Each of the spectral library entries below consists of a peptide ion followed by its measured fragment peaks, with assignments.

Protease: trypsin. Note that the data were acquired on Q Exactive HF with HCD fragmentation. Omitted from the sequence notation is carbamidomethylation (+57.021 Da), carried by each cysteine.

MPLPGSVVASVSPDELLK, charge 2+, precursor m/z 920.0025
101.071 / 9, 104.053 / 15 = imm M, 110.072 / 8, 112.087 / 6, 129.103 / 9 = y1-H2O, 136.076 / 18
147.113 / 12 = y1, 155.082 / 36, 175.119 / 24, 181.097 / 7, 183.149 / 9, 187.072 / 9
201.106 / 17 = a2, 211.144 / 8, 215.139 / 25, 224.103 / 8 = int PGS-H2O, 229.101 / 21 = b2, 242.113 / 13 = int PGS
243.135 / 18, 246.156 / 22, 256.129 / 10, 260.197 / 8 = y2, 284.124 / 100, 294.181 / 7
298.012 / 6, 300.155 / 12, 313.187 / 12, 323.171 / 13, 341.182 / 21 = int PGSV, 342.131 / 10 = int PDE
342.184 / 63 = b3, 351.203 / 9, 369.214 / 22, 375.199 / 24, 397.208 / 52, 440.253 / 12 = int PGSVV
455.214 / 6 = int PDEL, 490.226 / 10, 502.325 / 6 = y4, 511.288 / 7 = int PGSVVA, 515.249 / 6, 532.277 / 21
542.254 / 7, 560.272 / 17, 660.331 / 31, 695.346 / 7, 714.407 / 16 = y6, 723.335 / 7
731.369 / 37, 749.410 / 7 = y15²⁺, 800.886 / 12, 801.435 / 17 = y7, 806.481 / 7, 865.321 / 6
878.437 / 55, 987.537 / 12 = y9, 1041.500 / 68, 1058.572 / 17 = y10, 1157.644 / 11 = y11, 1204.563 / 53
1317.647 / 18, 1497.820 / 9 = y15, 1503.710 / 6, 1600.765 / 8
Posterior probability: 0.99

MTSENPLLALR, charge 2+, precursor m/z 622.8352
102.055 / 8 = imm E, 104.053 / 56 = imm M, 110.072 / 74, 112.087 / 10 = imm R-NH3, 119.050 / 8, 120.081 / 9
127.087 / 9, 129.102 / 30, 130.086 / 23, 131.081 / 8, 136.076 / 100, 147.113 / 29
157.134 / 8, 159.076 / 9, 160.079 / 45, 166.062 / 11, 169.097 / 11, 171.076 / 10
175.119 / 27 = y1, 182.082 / 9, 185.129 / 12, 187.108 / 14, 187.144 / 9, 189.087 / 10
201.123 / 10, 205.100 / 19 = a2, 215.102 / 14, 217.082 / 8, 221.140 / 8, 223.155 / 15
227.102 / 13, 230.149 / 7, 233.096 / 12 = b2, 234.123 / 15, 248.160 / 25, 251.150 / 21
254.148 / 7, 284.159 / 8, 288.202 / 7 = y2, 301.660 / 13, 330.128 / 29, 335.193 / 50
344.148 / 11, 359.239 / 7 = y3, 383.066 / 7, 424.220 / 7, 431.150 / 8, 448.275 / 12
472.322 / 11 = y4, 516.313 / 19, 549.325 / 9, 585.405 / 10 = y5, 606.344 / 20, 631.341 / 19
682.459 / 47 = y6, 689.377 / 10, 707.392 / 19, 708.383 / 9, 730.408 / 33, 796.506 / 23 = y7
801.442 / 31, 1012.575 / 33 = y9, 1029.562 / 11, 1144.562 / 8
Posterior probability: 0.99